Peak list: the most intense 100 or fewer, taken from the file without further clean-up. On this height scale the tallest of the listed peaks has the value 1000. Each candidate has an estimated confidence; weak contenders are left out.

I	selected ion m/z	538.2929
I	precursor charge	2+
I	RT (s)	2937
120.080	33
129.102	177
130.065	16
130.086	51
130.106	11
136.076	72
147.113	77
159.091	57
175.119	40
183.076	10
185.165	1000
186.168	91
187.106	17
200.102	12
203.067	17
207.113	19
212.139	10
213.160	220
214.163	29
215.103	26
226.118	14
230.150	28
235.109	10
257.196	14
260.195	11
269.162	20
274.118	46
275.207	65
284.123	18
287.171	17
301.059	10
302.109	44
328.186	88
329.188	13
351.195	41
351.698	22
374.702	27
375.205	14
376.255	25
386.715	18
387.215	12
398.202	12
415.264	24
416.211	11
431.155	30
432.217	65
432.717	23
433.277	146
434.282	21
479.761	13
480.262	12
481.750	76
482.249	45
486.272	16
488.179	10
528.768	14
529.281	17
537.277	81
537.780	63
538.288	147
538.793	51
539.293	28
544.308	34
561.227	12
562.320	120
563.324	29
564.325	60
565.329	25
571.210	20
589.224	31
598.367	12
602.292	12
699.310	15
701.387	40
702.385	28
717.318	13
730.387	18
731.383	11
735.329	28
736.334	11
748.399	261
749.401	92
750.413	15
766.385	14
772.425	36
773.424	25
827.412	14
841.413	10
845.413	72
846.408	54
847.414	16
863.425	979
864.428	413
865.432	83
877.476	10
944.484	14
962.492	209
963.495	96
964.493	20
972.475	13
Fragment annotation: y1 = 147.113, y2 = 275.207, y3 = 376.255, y4 = 433.277, y5 = 562.320, y6 = 748.399, y6 2+ = 374.702, y7 = 863.425, y7 2+ = 432.217, y8 = 962.492, y8 2+ = 481.750, b2 = 213.160, b3 = 328.186, y1-H2O = 129.102, y1-NH3 = 130.086, y2-H2O = 257.196, y4-H2O = 415.264, y5-H2O = 544.308, y6-H2O = 730.387, y7-H2O = 845.413, y8-H2O = 944.484, a2 = 185.165, p 2+ = 538.288, internal-VD-CO = 187.106, internal-TK-H2O = 212.139, internal-VD = 215.103, internal-TK = 230.150, internal-GTK-H2O = 269.162, internal-GTK = 287.171, internal-EGTK = 416.211, internal-DWE = 431.155, internal-DWEG = 488.179, imm(W) = 159.091, y1-H2O 13C = 130.106, a2 13C = 186.168, b2 13C = 214.163, b3 13C = 329.188, y6 2+ 13C = 375.205, y7 2+ 13C = 432.717, y4 13C = 434.282, y8 2+ 13C = 482.249, p 2+ 13C = 538.793, p 2+ 13C2 = 539.293, y5 13C = 563.324, y6 13C = 749.401, y7 13C = 864.428, y7 13C2 = 865.432, y8 13C = 963.495, y8 13C2 = 964.493
ID: LVDWEGTKK (prob. 99%)
Modifications: none
Chemical formula: C49H78N12O15
Calculated monoisotopic mass: 1074.5710 Da
Error: +0.3 ppm
Matched intensity: 81%
Cleavages seen: 8 of 8
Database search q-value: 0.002
Measured neutral mass: 1074.571 Da
Order not fixed by the main ion series: none

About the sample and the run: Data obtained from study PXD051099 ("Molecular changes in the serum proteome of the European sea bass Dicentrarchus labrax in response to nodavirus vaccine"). Organism(s): Dicentrarchus labrax. Experimental condition: material: blood serum. Digestion enzyme: trypsin. The instrument in this experiment was Orbitrap Exploris 480.